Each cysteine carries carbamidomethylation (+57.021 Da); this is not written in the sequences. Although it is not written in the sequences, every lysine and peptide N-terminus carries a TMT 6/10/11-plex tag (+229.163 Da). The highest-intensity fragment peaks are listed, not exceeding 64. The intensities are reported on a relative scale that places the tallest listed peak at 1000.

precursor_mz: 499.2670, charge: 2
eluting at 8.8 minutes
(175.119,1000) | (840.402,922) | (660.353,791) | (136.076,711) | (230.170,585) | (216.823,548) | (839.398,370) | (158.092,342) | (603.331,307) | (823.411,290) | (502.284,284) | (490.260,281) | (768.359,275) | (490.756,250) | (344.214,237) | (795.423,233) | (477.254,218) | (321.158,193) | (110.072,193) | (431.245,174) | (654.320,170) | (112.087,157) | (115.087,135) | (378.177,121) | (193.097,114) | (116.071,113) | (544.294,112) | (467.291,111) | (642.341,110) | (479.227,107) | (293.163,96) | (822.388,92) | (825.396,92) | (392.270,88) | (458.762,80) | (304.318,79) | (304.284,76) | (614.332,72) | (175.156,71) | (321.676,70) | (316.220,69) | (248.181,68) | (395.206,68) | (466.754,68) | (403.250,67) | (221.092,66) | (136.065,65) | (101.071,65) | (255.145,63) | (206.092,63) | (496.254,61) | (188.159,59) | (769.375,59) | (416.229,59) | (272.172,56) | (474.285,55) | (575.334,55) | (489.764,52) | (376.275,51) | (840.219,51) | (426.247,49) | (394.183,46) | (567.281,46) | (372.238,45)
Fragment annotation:
175.119: y1 +R
395.206: y3 +GY
496.254: y4 +T
654.320: y6 +SA
344.214: b1 +N
431.245: b2 +S
502.284: b3 +A
603.331: b4 +T
660.353: b5 +G
823.411: b6 +Y
158.092: y1-NH3
321.158: y2-NH3
378.177: y3-NH3
479.227: y4-NH3
642.341: b5-H2O
316.220: a1
403.250: a2
474.285: a3
575.334: a4
795.423: a6
490.260: precursor-H2O++
490.756: precursor-NH3++
193.097: internal GY-CO
221.092: internal GY
112.087: R-NH3 immonium
136.076: Y immonium
230.170: tag ion
Interpretation: NSATGYR, 0.99
Precursor mass error: +0.3 ppm
Explained intensity: 59%
Bond coverage: 6 of 6
Measured neutral mass: 996.519 Da

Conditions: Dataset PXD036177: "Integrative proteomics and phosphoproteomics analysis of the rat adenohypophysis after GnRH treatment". This sample is of Rattus norvegicus origin. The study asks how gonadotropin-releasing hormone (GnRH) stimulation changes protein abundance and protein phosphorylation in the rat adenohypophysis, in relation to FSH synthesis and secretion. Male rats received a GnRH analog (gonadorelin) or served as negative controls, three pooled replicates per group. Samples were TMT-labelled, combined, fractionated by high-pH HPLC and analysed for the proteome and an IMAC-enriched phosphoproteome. Experimental condition: material: adenohypophysis; multiplexed conditions: negative control and GnRH (gonadorelin) treated. Protease used: trypsin. Fragmentation was carried out by HCD, with Q Exactive HF as the instrument.